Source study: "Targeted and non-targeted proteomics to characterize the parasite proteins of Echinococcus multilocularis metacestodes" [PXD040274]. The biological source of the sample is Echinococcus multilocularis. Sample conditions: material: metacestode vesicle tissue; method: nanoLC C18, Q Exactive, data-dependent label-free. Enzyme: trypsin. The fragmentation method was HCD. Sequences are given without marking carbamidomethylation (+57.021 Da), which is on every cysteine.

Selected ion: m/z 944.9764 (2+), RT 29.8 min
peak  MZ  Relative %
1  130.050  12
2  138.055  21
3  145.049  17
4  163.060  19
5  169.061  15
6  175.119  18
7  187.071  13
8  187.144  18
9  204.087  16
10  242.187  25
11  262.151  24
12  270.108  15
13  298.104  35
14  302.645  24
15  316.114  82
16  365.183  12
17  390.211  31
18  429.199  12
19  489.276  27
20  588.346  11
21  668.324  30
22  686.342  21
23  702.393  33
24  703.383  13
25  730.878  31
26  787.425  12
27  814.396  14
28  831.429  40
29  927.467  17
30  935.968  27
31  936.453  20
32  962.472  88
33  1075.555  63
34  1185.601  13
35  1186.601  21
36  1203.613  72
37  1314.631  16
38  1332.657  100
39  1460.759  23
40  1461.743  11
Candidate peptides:
1. EGELKEQLMENVVQSR (0.99)
PTMs: none; Formula: C78H133N23O29S; Monoisotopic mass: 1887.9360 Da; Precursor error: +1.2 ppm; Matched intensity: 84%; Precursor neutral mass: 1887.938 Da; Order not shown by the fragments: E1-G2
What each peak is:
- y1, 175.119
- y2, 262.151
- y3, 390.211
- y4, 489.276
- y5, 588.346
- y6, 702.393
- y7, 831.429
- y8, 962.472
- y9, 1075.555
- y10, 1203.613
- y11, 1332.657
- y12, 1460.759
- y12^2, 730.878
- y13^2, 787.425
- b2, 187.071
- b3, 316.114
- b4, 429.199
- b6, 686.342
- b7, 814.396
- b8, 927.467
- y10-H2O, 1185.601
- y10-NH3, 1186.601
- y11-H2O, 1314.631
- b2-H2O, 169.061
- b3-H2O, 298.104
- b6-H2O, 668.324
- parent-H2O^2, 935.968
- parent-NH3^2, 936.453
- int LK, 242.187